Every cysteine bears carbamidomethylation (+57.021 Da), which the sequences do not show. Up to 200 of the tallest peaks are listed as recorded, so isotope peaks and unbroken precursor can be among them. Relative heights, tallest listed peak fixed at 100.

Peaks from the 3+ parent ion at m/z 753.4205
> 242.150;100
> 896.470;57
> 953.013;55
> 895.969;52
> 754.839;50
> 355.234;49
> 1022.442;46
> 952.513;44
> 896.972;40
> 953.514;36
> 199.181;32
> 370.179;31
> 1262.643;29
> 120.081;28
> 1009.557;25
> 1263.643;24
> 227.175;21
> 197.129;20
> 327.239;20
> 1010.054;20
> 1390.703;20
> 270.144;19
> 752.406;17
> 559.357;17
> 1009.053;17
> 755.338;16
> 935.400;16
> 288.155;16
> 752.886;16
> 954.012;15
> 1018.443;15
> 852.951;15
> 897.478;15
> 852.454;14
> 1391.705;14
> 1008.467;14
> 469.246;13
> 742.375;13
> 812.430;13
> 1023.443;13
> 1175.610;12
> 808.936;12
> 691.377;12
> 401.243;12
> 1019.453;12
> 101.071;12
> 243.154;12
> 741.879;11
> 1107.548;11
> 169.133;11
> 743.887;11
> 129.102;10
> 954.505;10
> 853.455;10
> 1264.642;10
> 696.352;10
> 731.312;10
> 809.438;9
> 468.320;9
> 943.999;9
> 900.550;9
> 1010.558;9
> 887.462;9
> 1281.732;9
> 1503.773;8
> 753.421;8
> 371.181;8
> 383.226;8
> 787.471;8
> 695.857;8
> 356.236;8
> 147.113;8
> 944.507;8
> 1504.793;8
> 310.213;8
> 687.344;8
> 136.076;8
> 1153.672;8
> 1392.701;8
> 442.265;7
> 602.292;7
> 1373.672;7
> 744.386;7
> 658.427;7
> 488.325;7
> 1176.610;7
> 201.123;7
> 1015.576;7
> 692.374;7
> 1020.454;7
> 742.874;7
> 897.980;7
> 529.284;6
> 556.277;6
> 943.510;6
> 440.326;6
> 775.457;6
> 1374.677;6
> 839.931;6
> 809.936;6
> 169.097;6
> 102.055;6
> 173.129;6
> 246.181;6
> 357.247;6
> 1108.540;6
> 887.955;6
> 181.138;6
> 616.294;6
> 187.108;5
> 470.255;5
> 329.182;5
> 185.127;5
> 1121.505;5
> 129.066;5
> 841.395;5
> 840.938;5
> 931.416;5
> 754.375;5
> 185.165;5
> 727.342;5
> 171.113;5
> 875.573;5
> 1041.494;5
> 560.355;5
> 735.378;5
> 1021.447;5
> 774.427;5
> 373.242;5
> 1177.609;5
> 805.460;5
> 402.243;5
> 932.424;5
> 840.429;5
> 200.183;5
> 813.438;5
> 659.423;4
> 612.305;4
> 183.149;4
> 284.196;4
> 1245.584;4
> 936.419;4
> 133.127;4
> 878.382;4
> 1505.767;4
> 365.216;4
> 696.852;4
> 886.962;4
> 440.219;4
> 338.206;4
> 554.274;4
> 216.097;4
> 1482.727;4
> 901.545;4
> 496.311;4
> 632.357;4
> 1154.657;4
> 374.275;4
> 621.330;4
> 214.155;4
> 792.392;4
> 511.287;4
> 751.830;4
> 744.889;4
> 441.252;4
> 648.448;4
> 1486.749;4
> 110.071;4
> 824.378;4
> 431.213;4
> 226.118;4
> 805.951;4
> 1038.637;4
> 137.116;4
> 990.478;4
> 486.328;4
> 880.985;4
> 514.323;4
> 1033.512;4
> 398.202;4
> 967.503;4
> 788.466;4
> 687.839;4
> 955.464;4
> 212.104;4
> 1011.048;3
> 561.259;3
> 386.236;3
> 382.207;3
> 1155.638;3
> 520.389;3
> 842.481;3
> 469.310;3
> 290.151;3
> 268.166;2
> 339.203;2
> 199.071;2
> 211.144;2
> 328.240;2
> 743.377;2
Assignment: GAIILSSLLQSCDLEVANKVK
P(correct): 99%
Molecular formula: C98H172N26O32S
Monoisotopic mass: 2257.2352 Da
Mass error: +2.0 ppm
Intensity explained: 56%
Backbone bonds with an ion: 18 of 20
Taxon: Homo sapiens
Neutral mass: 2257.240 Da
Residues whose order the peaks leave open: G1-A2, A17-N18
Marked peaks:
101.071 → a2
102.055 → imm(E)
129.066 → b2
129.102 → y1-H2O
147.113 → y1
171.113 → internal-VA
173.129 → internal-LS-CO
185.127 → internal-AI
199.181 → internal-II-CO
200.183 → internal-II-CO isotope
201.123 → internal-LS
214.155 → a3
216.097 → internal-QS
227.175 → internal-II
242.150 → b3
243.154 → b3 isotope
246.181 → y2
270.144 → internal-LSS-H2O
288.155 → internal-LSS
327.239 → a4
328.240 → a4 isotope
329.182 → internal-LQS
355.234 → b4
356.236 → b4 isotope
357.247 → y3-NH3
374.275 → y3
440.326 → a5
442.265 → y8-NH3++
468.320 → b5
559.357 → y5
560.355 → y5 isotope
658.427 → y6
687.344 → y12-NH3++
687.839 → y12-NH3++ isotope
695.857 → y12++
743.887 → y13-NH3++
744.386 → y13-NH3++ isotope
744.889 → y13-NH3++ 2nd isotope
753.421 → prec+++
787.471 → y7
808.936 → y14++
809.438 → y14++ isotope
809.936 → y14++ 2nd isotope
852.454 → y15++
852.951 → y15++ isotope
853.455 → y15++ 2nd isotope
886.962 → y16-H2O++
887.462 → y16-NH3++
895.969 → y16++
896.470 → y16++ isotope
896.972 → y16++ 2nd isotope
897.478 → y16++ 3rd isotope
900.550 → y8
943.510 → y17-H2O++
943.999 → y17-NH3++
944.507 → y17-NH3++ isotope
952.513 → y17++
953.013 → y17++ isotope
953.514 → y17++ 2nd isotope
954.012 → y17++ 3rd isotope
1009.053 → y18++
1009.557 → y18++ isotope
1010.054 → y18++ 2nd isotope
1010.558 → y18++ 3rd isotope
1015.576 → y9
1175.610 → y10
1176.610 → y10 isotope
1177.609 → y10 2nd isotope
1262.643 → y11
1263.643 → y11 isotope
1264.642 → y11 2nd isotope
1373.672 → y12-NH3
1374.677 → y12-NH3 isotope
1390.703 → y12
1391.705 → y12 isotope
1392.701 → y12 2nd isotope
1486.749 → y13-NH3
1503.773 → y13

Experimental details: Biological source: Homo sapiens. Recorded for this sample: extract: whole proteome; method: triplex SILAC (light/medium/heavy), basic reversed-phase fractionation, Q Exactive; silac mix: light DMSO, medium lenalidomide 1 uM, heavy lenalidomide 10 uM; fraction: 05. Proteins were cut into peptides with trypsin. Fragmentation technique: HCD.